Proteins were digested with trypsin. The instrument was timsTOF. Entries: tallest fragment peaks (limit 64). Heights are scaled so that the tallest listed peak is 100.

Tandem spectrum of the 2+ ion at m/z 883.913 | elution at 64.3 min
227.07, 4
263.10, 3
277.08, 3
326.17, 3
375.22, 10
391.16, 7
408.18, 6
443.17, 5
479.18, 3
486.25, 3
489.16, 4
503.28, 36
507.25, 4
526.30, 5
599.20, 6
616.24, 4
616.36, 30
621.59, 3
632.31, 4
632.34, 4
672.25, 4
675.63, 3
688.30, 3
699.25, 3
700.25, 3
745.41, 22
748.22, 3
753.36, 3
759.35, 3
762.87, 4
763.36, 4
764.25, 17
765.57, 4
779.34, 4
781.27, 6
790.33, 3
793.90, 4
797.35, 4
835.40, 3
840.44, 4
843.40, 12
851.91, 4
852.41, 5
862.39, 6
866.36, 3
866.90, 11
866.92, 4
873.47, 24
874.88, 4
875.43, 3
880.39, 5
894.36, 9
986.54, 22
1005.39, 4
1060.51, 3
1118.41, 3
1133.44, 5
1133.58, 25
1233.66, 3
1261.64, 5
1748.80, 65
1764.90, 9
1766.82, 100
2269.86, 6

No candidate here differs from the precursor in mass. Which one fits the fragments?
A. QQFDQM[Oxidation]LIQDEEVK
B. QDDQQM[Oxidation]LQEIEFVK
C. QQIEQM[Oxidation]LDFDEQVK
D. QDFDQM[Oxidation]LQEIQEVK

D, peptide QDFDQM[Oxidation]LQEIQEVK. Matches among the b and y ions: 1 for A, 1 for B, 2 for C and 11 for D.

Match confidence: very high
Ion assignments:
* 227.07 = b2-NH3
* 263.10 = internal-DF
* 375.22 = y3
* 391.16 = b3
* 486.25 = y4-NH3
* 489.16 = b4-NH3
* 503.28 = y4
* 616.24 = b5-H2O
* 616.36 = y5
* 745.41 = y6
* 753.36 = y12-H2O^2
* 764.25 = b6-NH3
* 781.27 = b6
* 873.47 = y7
* 894.36 = b7
* 986.54 = y8
* 1005.39 = b8-NH3
* 1133.44 = b9-H2O
* 1133.58 = y9
* 1261.64 = y10
* 1766.82 = parent